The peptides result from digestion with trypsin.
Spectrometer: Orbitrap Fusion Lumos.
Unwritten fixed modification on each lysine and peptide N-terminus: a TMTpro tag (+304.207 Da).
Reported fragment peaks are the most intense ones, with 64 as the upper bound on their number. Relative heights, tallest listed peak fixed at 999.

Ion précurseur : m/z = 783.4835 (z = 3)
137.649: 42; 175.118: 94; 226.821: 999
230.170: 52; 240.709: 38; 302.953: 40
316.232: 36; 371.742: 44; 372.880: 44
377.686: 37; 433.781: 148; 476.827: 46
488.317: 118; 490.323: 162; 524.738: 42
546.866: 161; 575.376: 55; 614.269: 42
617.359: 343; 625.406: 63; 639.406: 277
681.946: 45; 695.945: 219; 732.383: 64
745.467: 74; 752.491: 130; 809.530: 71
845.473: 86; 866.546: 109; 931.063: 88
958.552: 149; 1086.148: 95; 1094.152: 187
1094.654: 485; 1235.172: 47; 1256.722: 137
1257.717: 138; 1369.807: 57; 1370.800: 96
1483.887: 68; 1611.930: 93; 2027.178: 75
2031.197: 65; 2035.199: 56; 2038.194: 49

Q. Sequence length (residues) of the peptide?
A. 15 residues long.

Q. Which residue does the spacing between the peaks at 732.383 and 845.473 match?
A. That is a gap of 113.090, so it matches leucine or isoleucine (L/I) (residue mass 113.084).

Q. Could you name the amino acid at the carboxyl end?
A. The residue is arginine (R).

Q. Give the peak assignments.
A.
ion	m/z
y1	175.118
b2++	433.781
y4	488.317
b3++	490.323
b4++	546.866
b5++	575.376
y5	617.359
b6++	639.406
b7++	695.945
y6	732.383
b8++	752.491
y7	845.473
b2	866.546
b11++	931.063
y8	958.552
y11	1256.722
y11 isotope	1257.717
y12	1369.807
y14	1611.930

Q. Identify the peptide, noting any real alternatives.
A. KELLGQLLLDEIVTR 0.99

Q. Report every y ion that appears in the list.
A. y1, y4, y5, y6, y7, y8, y11, y12 and y14.

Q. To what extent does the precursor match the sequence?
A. The calculated value is m/z 783.4851, and the resulting error is -2.1 ppm.

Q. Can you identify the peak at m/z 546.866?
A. m/z: 546.866 | Ion: b4++ | Description: the first 4 residues (KELL), charge 2+